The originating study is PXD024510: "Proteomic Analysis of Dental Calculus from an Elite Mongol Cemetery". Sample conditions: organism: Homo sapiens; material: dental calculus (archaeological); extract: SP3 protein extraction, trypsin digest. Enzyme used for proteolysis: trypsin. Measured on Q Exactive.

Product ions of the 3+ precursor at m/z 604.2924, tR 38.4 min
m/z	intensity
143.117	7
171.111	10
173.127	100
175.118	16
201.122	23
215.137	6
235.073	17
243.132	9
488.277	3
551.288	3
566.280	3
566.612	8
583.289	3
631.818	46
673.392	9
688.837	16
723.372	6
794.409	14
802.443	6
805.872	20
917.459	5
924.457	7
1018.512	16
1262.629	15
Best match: SISM[Oxidation]NPFTDEGKEALR - 0.99
Molecular formula: C76H123N21O28S
Precursor mass error: -0.7 ppm
Matched intensity: 80%
Backbone bonds with an ion: 10 of 15
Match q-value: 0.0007
Residues the ladder does not order: S1-I2, S3-M4, G11-K12, E13-L15
Peaks accounted for:
143.117	7	unknown
171.111	10	unknown
173.127	100	a2
175.118	16	y1
201.122	23	b2
215.137	6	unknown
235.073	17	int. SM[Oxidation]
243.132	9	unknown
488.277	3	y4
551.288	3	unknown
566.280	3	unknown
566.612	8	unknown
583.289	3	y10²⁺
631.818	46	y11²⁺
673.392	9	y6
688.837	16	y12²⁺
723.372	6	unknown
794.409	14	unknown
802.443	6	y7
805.872	20	y14²⁺
917.459	5	y8
924.457	7	unknown
1018.512	16	y9
1262.629	15	y11